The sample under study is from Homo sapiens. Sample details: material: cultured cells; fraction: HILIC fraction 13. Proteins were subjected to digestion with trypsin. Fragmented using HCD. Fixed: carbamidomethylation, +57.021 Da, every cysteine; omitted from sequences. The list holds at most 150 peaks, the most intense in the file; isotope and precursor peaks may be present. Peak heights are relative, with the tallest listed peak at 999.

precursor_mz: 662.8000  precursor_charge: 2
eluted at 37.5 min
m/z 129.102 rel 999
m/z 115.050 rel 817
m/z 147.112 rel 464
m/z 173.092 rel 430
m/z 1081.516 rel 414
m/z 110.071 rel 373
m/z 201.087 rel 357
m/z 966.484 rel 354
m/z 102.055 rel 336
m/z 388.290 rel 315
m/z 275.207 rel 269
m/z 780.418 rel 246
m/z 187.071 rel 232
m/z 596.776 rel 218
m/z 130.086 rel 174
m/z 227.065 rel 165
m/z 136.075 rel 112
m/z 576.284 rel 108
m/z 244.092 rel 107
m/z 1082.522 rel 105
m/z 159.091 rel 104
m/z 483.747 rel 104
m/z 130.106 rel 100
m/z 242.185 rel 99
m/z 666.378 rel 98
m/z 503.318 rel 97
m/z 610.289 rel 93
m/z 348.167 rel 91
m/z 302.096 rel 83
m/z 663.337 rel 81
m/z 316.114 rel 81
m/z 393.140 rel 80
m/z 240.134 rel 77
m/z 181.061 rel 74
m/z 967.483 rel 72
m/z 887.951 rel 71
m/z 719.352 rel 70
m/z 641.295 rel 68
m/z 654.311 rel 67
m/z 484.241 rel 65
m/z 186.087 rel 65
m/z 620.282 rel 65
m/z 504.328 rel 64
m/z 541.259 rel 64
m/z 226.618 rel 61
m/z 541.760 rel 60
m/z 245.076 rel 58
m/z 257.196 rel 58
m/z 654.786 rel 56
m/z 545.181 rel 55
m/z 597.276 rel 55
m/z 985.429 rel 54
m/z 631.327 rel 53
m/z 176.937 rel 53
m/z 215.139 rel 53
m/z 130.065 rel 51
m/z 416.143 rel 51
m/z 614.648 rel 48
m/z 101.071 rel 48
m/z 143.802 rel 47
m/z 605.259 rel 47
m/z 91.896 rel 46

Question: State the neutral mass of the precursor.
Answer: Evaluating 2 × (m/z − 1.00728) gives 1323.585 Da.

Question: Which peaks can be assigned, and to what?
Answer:
mz,ion
147.112,y1
275.207,y2
388.290,y3
503.318,y4
666.378,y5
780.418,y6
966.484,y8
483.747,y8++
1081.516,y9
541.259,y9++
115.050,b1
244.092,b2
416.143,b4
545.181,b5
129.102,y1-H2O
130.086,y1-NH3
257.196,y2-H2O
596.776,y10-H2O++
187.071,internal GE
227.065,internal ED-H2O
242.185,internal IK
245.076,internal ED
302.096,internal EDG
393.140,internal NYD
102.055,imm. E
136.075,imm. Y
130.106,y1-H2O M+1
541.760,y9++ M+1
597.276,y10-H2O++ M+1
967.483,y8 M+1
1082.522,y9 M+1

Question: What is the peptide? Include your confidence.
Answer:
1) [+43.0058]-AEDGENYDIKK, 90%

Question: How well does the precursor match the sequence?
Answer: The m/z calculates to 662.8044, so the error is -6.7 ppm.

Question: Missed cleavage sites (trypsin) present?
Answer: Yes: after K10 (1 in all).

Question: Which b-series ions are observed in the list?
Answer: b1, b2, b4 and b5.

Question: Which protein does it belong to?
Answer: Tubulin-specific chaperone A (TBCA, O75347), residues 42 to 52.